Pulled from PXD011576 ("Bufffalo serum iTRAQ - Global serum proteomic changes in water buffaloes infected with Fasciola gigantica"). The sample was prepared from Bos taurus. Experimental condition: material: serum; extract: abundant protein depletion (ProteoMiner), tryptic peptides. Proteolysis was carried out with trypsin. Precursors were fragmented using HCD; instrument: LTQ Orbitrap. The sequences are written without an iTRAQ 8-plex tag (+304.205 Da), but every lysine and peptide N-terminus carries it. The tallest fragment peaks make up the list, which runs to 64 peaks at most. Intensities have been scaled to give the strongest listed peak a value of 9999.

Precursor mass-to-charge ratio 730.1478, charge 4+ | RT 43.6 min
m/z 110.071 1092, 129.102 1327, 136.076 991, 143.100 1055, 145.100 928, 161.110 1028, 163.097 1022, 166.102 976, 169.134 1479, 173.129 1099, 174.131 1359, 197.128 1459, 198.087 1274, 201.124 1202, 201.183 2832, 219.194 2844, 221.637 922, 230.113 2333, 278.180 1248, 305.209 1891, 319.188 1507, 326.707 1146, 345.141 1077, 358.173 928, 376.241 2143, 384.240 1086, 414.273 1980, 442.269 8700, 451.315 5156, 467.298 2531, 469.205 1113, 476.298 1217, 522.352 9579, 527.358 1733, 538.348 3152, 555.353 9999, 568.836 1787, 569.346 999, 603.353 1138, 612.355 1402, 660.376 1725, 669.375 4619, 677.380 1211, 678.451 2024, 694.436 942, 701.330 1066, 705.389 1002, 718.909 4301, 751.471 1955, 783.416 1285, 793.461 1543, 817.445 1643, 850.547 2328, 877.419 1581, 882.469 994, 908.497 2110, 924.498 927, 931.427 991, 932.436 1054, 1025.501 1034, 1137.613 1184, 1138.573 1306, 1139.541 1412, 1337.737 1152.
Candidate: no reliable match
Observed mass: 2916.562 Da